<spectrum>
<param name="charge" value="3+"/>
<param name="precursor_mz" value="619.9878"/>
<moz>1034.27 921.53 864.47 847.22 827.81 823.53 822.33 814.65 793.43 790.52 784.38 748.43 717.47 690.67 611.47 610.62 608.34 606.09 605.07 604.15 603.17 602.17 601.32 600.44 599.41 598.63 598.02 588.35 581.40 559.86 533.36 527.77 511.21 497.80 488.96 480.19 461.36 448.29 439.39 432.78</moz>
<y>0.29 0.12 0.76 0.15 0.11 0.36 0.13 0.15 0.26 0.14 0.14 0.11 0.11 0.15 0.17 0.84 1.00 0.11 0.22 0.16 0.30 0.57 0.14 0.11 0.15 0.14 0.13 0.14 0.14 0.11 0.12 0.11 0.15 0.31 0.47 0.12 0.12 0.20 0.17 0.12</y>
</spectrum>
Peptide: VIDTHNNTVANAFGLSGK (probable)
Elemental formula: C80H128N24O27
Theoretical neutral mass: 1856.9381 Da
Precursor mass error: +1.9 ppm
Bond coverage: 9 of 17
Measured neutral mass: 1856.942 Da
Residues whose order the peaks leave open: V1-I2, T4-T8, N11-A12, G14-L15, G17-K18
Ions assigned: y9 2+ 432.78 | b8 2+ 448.29 | y5 461.36 | b9-H2O 2+ 488.96 | b9 2+ 497.80 | y15 3+ 511.21 | y6 608.34 | b15 2+ 784.38 | y8 793.43 | y16 2+ 823.53 | b16 2+ 827.81 | y9 864.47

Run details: Species in the dataset: Bathymodiolus thermophilus and Bathymodiolus azoricus. Conditions of this sample: material: gill tissue. Enzyme: trypsin. Fragments were measured at unit resolution, so match them within 0.5 m/z.